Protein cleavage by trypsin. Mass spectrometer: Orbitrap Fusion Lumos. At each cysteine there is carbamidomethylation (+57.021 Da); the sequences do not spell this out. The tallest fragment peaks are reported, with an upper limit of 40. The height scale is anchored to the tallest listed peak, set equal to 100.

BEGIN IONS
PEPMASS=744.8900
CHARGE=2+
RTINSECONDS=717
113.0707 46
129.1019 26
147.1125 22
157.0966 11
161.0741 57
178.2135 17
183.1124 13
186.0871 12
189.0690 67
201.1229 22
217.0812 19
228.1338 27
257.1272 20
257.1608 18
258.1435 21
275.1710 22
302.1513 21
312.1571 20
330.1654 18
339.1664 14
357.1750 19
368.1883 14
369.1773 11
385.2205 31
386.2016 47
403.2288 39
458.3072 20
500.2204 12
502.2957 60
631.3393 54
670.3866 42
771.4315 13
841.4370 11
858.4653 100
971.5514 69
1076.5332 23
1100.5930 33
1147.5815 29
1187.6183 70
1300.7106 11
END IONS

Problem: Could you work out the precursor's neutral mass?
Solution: Applying (m/z − 1.00728) × 2 yields 1487.765 Da.

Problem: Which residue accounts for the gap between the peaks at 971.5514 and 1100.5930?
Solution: Here the gap is 129.0416, a match for glutamate (E) with its residue mass of 129.0426.

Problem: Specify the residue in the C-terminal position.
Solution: It is lysine (K).

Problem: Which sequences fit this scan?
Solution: GMLSELNLEVQQK, probability 0.99

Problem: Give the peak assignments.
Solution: y1-H2O = 129.1019 | y1 = 147.1125 | a2 = 161.0741 | internal-LS-H2O = 183.1124 | b2 = 189.0690 | internal-LS = 201.1229 | internal-SE = 217.0812 | internal-LN = 228.1338 | y2-H2O = 257.1608 | y2-NH3 = 258.1435 | y2 = 275.1710 | b3 = 302.1513 | internal-LSE-H2O = 312.1571 | internal-LSE = 330.1654 | internal-ELN-H2O = 339.1664 | internal-ELN = 357.1750 | y3-H2O = 385.2205 | y3-NH3 = 386.2016 | y3 = 403.2288 | b5-H2O = 500.2204 | y4 = 502.2957 | y5 = 631.3393 | y7-NH3 = 841.4370 | y7 = 858.4653 | y8 = 971.5514 | y9 = 1100.5930 | y10 = 1187.6183 | y11 = 1300.7106

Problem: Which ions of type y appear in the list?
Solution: y1, y2, y3, y4, y5, y7, y8, y9, y10 and y11.

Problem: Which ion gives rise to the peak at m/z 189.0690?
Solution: The ion observed at m/z 189.0690 is b2. It represents the first 2 residues (GM), charge 1+.